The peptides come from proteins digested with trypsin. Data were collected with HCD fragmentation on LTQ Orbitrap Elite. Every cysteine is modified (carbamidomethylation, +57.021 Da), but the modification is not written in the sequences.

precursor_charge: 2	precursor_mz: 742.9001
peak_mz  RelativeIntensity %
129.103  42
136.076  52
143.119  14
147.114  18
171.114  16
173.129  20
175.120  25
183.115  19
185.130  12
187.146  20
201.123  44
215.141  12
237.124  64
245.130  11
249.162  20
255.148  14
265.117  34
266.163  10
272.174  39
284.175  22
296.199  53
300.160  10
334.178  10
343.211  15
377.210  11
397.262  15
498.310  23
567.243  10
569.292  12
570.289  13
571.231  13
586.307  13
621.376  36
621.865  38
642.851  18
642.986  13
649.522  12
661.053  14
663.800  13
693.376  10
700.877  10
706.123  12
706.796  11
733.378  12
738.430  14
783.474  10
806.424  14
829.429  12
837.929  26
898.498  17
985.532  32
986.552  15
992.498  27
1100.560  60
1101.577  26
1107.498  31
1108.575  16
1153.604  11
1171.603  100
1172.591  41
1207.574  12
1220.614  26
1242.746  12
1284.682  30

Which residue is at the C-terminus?
That is lysine (K).

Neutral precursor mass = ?
Computed: 1483.786 Da. Method: (m/z − 1.00728) × 2.

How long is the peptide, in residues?
14 amino acid residues.

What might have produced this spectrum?
VTIADSDTALTLHK
P(correct): 99%
Could also be: n/a

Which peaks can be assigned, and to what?
- 147.114: y(1)
- 284.175: y(2)
- 397.262: y(3)
- 498.310: y(4)
- 783.474: y(7)
- 898.498: y(8)
- 985.532: y(9)
- 1100.560: y(10)
- 1171.603: y(11)
- 586.307: y(11)^2
- 1284.682: y(12)
- 642.851: y(12)^2
- 693.376: y(13)^2
- 201.123: b(2)
- 129.103: y(1)-18
- 266.163: y(2)-18
- 1153.604: y(11)-18
- 183.115: b(2)-18
- 296.199: b(3)-18
- 569.292: b(6)-18
- 173.129: a(2)
- 300.160: int(IAD)